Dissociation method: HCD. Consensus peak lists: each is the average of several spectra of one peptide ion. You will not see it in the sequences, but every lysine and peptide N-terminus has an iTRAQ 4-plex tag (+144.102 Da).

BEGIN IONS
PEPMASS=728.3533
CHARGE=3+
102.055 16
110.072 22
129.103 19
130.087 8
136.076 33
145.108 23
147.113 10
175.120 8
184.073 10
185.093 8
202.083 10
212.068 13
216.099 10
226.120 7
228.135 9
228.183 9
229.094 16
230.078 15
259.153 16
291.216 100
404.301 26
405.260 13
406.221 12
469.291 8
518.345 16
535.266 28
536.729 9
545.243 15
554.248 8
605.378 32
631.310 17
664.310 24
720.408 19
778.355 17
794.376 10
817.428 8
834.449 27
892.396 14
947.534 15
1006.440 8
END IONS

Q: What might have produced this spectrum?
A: NFEENNNTELNDSNIK
Probability correct: 99%

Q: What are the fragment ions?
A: 291.22 = y1 | 605.38 = y4 | 535.27 = b3 | 834.45 = y6 | 404.30 = y2 | 664.31 = b4 | 145.11 = cleaved tag | 720.41 = y5 | 778.36 = b5 | 102.06 = imm(E) | 259.15 = b1 | 518.35 = y3 | 229.09 = internal NN | 947.53 = y7 | 230.08 = internal ND | 892.40 = b6 | 406.22 = b2 | 184.07 = internal SN-H2O | 202.08 = internal SN | 216.10 = internal NT | 228.14 = internal LN | 1006.44 = b7 | 817.43 = y6-NH3